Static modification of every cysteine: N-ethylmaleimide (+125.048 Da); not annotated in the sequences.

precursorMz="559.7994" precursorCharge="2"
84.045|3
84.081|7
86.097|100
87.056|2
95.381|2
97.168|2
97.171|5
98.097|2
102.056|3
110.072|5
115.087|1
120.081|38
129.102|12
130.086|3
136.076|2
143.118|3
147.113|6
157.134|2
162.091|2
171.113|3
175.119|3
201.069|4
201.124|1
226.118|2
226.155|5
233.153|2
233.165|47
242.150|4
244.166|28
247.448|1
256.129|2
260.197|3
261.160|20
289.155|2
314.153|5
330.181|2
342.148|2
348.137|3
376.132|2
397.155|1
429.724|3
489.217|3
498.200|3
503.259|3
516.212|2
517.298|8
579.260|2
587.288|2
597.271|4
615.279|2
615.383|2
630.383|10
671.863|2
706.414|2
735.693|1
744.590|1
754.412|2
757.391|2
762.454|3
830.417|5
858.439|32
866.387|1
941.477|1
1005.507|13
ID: IFCLSSVPK
Reliability: 99%
Mods: only the fixed ones
Molecular formula: C52H83N11O14S
Precursor neutral mass: 1117.584 Da
Residues whose order the peaks leave open: S5-V7
Matched peaks:
- immonium K-NH3, 84.081
- immonium L/I, 86.097
- immonium F, 120.081
- y1-H2O, 129.102
- y1-NH3, 130.086
- y1, 147.113
- int. LS, 201.124
- y2-H2O, 226.155
- a2, 233.165
- y2, 244.166
- b2, 261.160
- int. CL-CO, 314.153
- int. CL, 342.148
- int. FC-CO, 348.137
- int. FC, 376.132
- y7++, 429.724
- b3, 489.217
- y8++, 503.259
- int. CLSS, 516.212
- y5, 517.298
- y6, 630.383
- y7, 858.439
- y8, 1005.507

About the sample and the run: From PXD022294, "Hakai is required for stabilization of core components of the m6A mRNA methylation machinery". The specimen is from Drosophila melanogaster. Experimental condition: strain: S2R+; material: cells; genotype: control knockdown (lacZ dsRNA). Protease: trypsin. MS2 spectra: HCD, acquired on Q Exactive Plus.